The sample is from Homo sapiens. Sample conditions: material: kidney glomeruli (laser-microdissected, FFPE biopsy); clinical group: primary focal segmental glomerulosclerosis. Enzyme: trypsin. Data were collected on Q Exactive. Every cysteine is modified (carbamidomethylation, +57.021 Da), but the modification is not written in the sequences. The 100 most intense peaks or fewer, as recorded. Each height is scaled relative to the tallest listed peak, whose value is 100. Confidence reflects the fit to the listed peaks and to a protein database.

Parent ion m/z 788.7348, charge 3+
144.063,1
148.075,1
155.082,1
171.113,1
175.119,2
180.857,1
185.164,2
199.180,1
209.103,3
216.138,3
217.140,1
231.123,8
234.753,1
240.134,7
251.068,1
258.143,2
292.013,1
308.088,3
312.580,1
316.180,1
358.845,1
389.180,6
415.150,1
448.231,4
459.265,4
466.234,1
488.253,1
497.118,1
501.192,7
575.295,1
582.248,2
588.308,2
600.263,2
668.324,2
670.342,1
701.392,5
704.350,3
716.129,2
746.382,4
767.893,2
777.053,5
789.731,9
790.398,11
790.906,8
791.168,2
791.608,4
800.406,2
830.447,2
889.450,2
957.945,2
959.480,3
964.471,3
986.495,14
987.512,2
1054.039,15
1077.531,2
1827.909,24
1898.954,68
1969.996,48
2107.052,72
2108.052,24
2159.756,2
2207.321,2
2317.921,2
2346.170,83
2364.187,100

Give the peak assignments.
y(1) +R (175.12), y(5) (459.27), y(6) +E (588.31), y(7) +L (701.39), y(8) +E (830.45), y(9) +E (959.48), y(15) 2+ (800.41), y(17) +EV (1827.91), y(18) +A (1898.95), y(19) +A (1970.00), y(20) +H (2107.05), y(20) 2+ (1054.04), b(2) +EK (258.14), b(4) +HA (466.23), b(14) 2+ (767.89), b(2)-H2O (240.13), b(4)-H2O (448.23), b(9)-NH3 2+ (488.25), prec (2364.19), VA internal (171.11), HA internal (209.10), y(20) iso1 (2108.05)

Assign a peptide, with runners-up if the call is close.
EKHAAEVARDNLAEELEGVAGR
Probability: 99%

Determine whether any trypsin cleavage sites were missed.
2 altogether: after K2 and R9.

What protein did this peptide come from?
Nestin (NES, P48681), residues 73 to 94.

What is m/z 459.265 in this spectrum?
The peak at m/z 459.265 is assigned to y(5), which represents the last 5 residues (GVAGR), charge 1+.